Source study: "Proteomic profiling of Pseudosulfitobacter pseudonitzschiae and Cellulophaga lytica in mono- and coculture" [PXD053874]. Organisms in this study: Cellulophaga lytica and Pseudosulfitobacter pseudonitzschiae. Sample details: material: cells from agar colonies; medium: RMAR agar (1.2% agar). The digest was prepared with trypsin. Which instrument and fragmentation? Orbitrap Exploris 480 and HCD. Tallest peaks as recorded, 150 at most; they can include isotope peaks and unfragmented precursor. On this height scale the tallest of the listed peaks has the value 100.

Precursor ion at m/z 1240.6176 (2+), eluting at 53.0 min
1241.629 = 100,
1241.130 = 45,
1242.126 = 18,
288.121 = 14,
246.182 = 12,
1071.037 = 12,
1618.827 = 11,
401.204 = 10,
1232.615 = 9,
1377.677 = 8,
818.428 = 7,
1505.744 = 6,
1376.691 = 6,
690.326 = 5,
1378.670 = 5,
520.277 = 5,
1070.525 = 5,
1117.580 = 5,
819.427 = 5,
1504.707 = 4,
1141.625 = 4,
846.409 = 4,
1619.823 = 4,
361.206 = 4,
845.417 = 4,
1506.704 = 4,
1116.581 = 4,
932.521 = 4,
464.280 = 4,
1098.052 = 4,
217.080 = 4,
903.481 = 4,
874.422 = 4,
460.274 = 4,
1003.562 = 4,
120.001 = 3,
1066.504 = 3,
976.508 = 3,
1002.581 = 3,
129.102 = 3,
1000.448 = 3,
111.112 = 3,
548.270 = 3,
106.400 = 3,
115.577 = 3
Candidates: {"TDALFESVLQMENAIKDDVDVK": 0.99}
PTMs: none
Peak assignments:
- y1-18, 129.10
- b2, 217.08
- y2, 246.18
- b3, 288.12
- y3, 361.21
- b4, 401.20
- y4, 460.27
- a5, 520.28
- b5, 548.27
- y6, 690.33
- y7, 818.43
- y7 13C, 819.43
- b8-18, 845.42
- b9, 976.51
- y10, 1116.58
- y10 13C, 1117.58
- y12, 1376.69
- y13, 1504.71